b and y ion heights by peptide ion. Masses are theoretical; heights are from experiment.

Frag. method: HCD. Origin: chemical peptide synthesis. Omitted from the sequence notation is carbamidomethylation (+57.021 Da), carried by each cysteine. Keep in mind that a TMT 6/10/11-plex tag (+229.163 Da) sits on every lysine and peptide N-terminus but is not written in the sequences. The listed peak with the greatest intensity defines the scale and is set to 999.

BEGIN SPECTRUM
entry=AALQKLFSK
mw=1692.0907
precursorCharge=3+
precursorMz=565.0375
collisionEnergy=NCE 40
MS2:
301.21: 799 = b1
372.24: 789 = b2
376.28: 440 = y1
463.31: 779 = y2
485.33: 649 = b3
485.83: 659 = b5++
540.86: 230 = y5++
542.37: 529 = b6++
604.89: 330 = y6++
610.38: 999 = y3
613.39: 460 = b4
615.90: 340 = b7++
659.42: 160 = b8++
661.43: 370 = y7++
696.95: 490 = y8++
723.46: 819 = y4
970.64: 70 = b5
1080.72: 100 = y5
1083.73: 60 = b6
1208.78: 60 = y6
END SPECTRUM

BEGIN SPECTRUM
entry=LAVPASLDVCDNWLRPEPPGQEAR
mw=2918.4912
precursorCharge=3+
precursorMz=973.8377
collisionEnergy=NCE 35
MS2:
175.12: 210 = y1
246.16: 320 = y2
252.13: 10 = y4++
343.25: 420 = b1
375.20: 20 = y3
377.70: 30 = y7++
414.29: 999 = b2
503.26: 20 = y4
513.36: 769 = b3
560.28: 50 = y5
568.79: 20 = y10++
610.41: 10 = b4
625.34: 20 = y11++
657.33: 40 = y6
681.45: 60 = b5
718.38: 30 = y12++
754.38: 769 = y7
768.48: 60 = b6
775.40: 500 = y13++
832.91: 20 = y14++
881.57: 30 = b7
883.43: 10 = y8
912.93: 20 = y15++
962.46: 330 = y16++
970.52: 40 = b15++
980.48: 350 = y9
996.59: 160 = b8
1019.97: 30 = y17++
1076.52: 30 = y18++
1083.56: 90 = b17++
1095.66: 40 = b9
1120.03: 20 = y19++
1136.58: 10 = y10
1155.55: 30 = y20++
1204.08: 410 = y21++
1253.61: 50 = y22++
1289.13: 130 = y23++
1337.68: 30 = b22++
1370.72: 60 = b11
1484.76: 30 = b12
1549.79: 30 = y13
END SPECTRUM

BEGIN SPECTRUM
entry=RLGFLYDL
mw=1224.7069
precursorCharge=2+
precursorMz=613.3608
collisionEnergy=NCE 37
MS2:
132.10: 80 = y1
247.13: 150 = y2
352.23: 120 = b4++
386.27: 40 = b1
408.77: 230 = b5++
410.19: 20 = y3
490.30: 200 = b6++
547.81: 999 = b7++
703.45: 70 = b4
816.53: 100 = b5
979.59: 30 = b6
1094.62: 30 = b7
END SPECTRUM

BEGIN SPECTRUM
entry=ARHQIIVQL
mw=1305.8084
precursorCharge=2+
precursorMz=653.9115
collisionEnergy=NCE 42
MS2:
132.10: 50 = y1
260.16: 40 = y2
301.21: 20 = b1
361.72: 719 = b4++
418.26: 999 = b5++
457.31: 120 = b2
474.80: 729 = b6++
524.33: 180 = b7++
588.36: 60 = b8++
594.37: 50 = b3
722.43: 120 = b4
835.51: 140 = b5
948.59: 90 = b6
1047.66: 40 = b7
END SPECTRUM

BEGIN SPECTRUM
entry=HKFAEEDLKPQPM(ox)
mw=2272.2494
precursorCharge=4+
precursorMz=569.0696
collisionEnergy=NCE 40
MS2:
166.05: 250 = y1
263.11: 999 = y2
362.75: 80 = b2++
367.23: 50 = b1
436.28: 70 = b3++
471.80: 70 = b4++
488.22: 50 = y4
536.32: 80 = b5++
596.02: 370 = b9+++
600.84: 60 = b6++
628.37: 30 = b10+++
658.36: 430 = b7++
671.06: 80 = b11+++
714.90: 80 = b8++
893.53: 10 = b9++
1315.70: 20 = b7
1428.79: 10 = b8
END SPECTRUM

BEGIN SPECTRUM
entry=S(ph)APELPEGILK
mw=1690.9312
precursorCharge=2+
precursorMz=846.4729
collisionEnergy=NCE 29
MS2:
376.28: 699 = y1
397.17: 539 = b1
468.21: 290 = b2
489.36: 280 = y2
659.47: 280 = y4
694.30: 210 = b4
807.39: 519 = b5
885.56: 999 = y6
998.64: 240 = y7
1203.59: 100 = b9
1224.74: 559 = y9
1295.78: 340 = y10
END SPECTRUM

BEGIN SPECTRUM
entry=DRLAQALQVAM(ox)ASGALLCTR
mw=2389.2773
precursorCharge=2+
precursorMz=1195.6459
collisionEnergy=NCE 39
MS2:
175.12: 999 = y1
276.17: 363 = y2
345.20: 545 = b1
436.20: 182 = y3
501.30: 545 = b2
549.28: 91 = y4
648.39: 636 = b10++
685.42: 182 = b4
790.42: 545 = y7
813.48: 182 = b5
864.97: 91 = b15++
877.46: 182 = y8
884.52: 91 = b6
948.49: 545 = y9
997.60: 272 = b7
1125.66: 363 = b8
1224.73: 182 = b9
1295.76: 182 = b10
1442.80: 182 = b11
1513.84: 272 = b12
END SPECTRUM

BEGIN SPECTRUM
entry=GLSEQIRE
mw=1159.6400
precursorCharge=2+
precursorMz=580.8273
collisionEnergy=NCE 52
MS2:
148.06: 90 = y1
287.19: 739 = b1
304.16: 160 = y2
400.28: 859 = b2
487.31: 999 = b3
545.30: 180 = y4
616.35: 899 = b4
744.41: 350 = b5
761.38: 70 = y6
END SPECTRUM

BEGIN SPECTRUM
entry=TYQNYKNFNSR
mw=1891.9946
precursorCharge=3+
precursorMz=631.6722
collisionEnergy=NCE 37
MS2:
175.12: 549 = y1
262.15: 170 = y2
331.22: 559 = b1
376.19: 120 = y3
494.28: 519 = b2
497.79: 130 = y6++
523.26: 200 = y4
579.32: 180 = y7++
622.34: 689 = b3
628.86: 699 = b6++
636.34: 230 = y8++
637.31: 360 = y5
685.88: 729 = b7++
700.37: 170 = y9++
736.38: 719 = b4
759.41: 210 = b8++
781.90: 639 = y10++
816.43: 410 = b9++
859.95: 999 = b10++
899.45: 320 = b5
994.56: 160 = y6
1157.63: 90 = y7
1271.67: 130 = y8
1399.73: 90 = y9
END SPECTRUM

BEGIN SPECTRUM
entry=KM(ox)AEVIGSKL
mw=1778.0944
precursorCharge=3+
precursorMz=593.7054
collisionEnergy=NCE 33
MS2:
132.10: 30 = y1
294.22: 140 = b1++
367.74: 120 = b2++
373.75: 40 = y5++
403.25: 160 = b3++
467.78: 839 = b4++
489.36: 130 = y2
517.31: 939 = b5++
573.85: 819 = b6++
576.39: 200 = y3
602.36: 160 = b7++
633.41: 999 = y4
645.88: 60 = b8++
746.50: 400 = y5
845.57: 200 = y6
934.54: 20 = b4
974.61: 60 = y7
1033.61: 30 = b5
1045.65: 50 = y8
END SPECTRUM

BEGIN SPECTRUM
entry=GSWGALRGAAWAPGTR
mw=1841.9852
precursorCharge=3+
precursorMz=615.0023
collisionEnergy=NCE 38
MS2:
175.12: 949 = y1
215.62: 61 = y4++
287.19: 111 = b1
333.19: 61 = y3
374.22: 141 = b2
430.24: 717 = y4
479.28: 313 = b7++
501.28: 414 = y5
521.78: 71 = y10++
543.31: 131 = b9++
560.30: 71 = b3
578.32: 81 = y11++
578.82: 333 = b10++
613.84: 50 = y12++
617.32: 414 = b4
642.35: 141 = y13++
671.86: 888 = b11++
687.36: 424 = y6
688.36: 777 = b5
707.38: 999 = b12++
735.39: 151 = y14++
758.39: 293 = y7
778.91: 61 = y15++
784.42: 212 = b14++
801.45: 182 = b6
829.43: 172 = y8
834.94: 222 = b15++
886.45: 585 = y9
1156.64: 50 = b10
END SPECTRUM

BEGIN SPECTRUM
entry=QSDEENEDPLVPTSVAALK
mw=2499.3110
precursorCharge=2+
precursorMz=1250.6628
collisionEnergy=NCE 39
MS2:
358.23: 300 = b1
376.28: 579 = y1
445.26: 90 = b2
489.36: 320 = y2
560.29: 559 = b3
560.40: 380 = y3
631.43: 350 = y4
689.33: 200 = b4
730.50: 90 = y5
817.53: 100 = y6
818.37: 240 = b5
918.58: 40 = y7
932.42: 170 = b6
1015.63: 999 = y8
1061.46: 220 = b7
1114.70: 80 = y9
1176.49: 879 = b8
1273.54: 70 = b9
1324.84: 190 = y11
1386.62: 130 = b10
1485.69: 140 = b11
END SPECTRUM